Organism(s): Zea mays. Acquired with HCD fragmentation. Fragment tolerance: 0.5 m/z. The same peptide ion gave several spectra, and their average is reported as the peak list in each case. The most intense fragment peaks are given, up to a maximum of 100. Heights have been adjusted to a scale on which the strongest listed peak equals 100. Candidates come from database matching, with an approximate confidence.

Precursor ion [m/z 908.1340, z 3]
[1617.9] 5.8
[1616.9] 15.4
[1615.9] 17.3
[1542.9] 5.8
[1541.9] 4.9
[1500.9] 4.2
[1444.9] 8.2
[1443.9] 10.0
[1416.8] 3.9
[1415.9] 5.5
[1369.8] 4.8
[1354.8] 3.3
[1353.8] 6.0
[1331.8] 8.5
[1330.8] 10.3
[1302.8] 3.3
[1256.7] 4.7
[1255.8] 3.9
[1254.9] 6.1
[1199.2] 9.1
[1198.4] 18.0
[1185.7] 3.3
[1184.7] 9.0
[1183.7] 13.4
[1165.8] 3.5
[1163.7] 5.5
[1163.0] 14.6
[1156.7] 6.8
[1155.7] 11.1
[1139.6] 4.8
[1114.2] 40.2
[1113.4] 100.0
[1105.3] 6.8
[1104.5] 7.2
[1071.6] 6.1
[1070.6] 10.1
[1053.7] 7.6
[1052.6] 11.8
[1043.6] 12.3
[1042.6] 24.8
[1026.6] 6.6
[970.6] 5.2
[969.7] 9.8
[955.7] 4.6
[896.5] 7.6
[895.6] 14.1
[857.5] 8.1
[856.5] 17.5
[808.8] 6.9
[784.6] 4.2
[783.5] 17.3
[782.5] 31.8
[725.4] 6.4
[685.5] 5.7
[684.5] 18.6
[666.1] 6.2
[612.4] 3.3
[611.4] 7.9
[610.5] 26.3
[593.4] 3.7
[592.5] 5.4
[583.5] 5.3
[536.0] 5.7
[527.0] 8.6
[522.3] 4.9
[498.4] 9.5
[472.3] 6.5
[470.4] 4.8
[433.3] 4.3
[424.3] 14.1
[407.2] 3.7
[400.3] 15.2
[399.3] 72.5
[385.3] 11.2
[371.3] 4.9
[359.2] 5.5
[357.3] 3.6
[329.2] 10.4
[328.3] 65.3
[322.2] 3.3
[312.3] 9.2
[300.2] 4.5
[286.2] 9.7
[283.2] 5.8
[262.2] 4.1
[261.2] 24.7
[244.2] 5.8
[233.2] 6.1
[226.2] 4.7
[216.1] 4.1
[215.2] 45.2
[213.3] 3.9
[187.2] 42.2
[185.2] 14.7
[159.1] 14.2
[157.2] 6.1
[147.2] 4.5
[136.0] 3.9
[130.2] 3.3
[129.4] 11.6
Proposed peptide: DVIAVPFARPDGDITIFIGDWYNK - almost certain
Calculated mass: 2721.3803 Da
Matched intensity: 59%
Peak labels:
1113.4	y19 2+
399.3	b4
328.3	b3
215.2	b2
187.2	a2
782.5	y6
610.5	y4
1042.6	y8
261.2	y2
1198.4	y21 2+
783.5	y6 iso1
400.3	b4 iso1
1163.0	y20 2+
159.1	Imm-W
895.6	y7
424.3	y3
1043.6	y8 iso1
1155.7	y9
969.7	b9
498.4	b5
611.4	y4 iso1
896.5	y7 iso1
1156.7	y9 iso1
725.4	y5
1254.9	y22 2+
1353.8	b13
244.2	y2-NH3
1542.9	y13 iso1
1163.7	b11-H2O
970.6	b9 iso1
1541.9	y13
371.3	a4
470.4	a5
1369.8	y11
1256.7	y10
955.7	y16 2+
147.2	y1
300.2	a3
1354.8	b13 iso1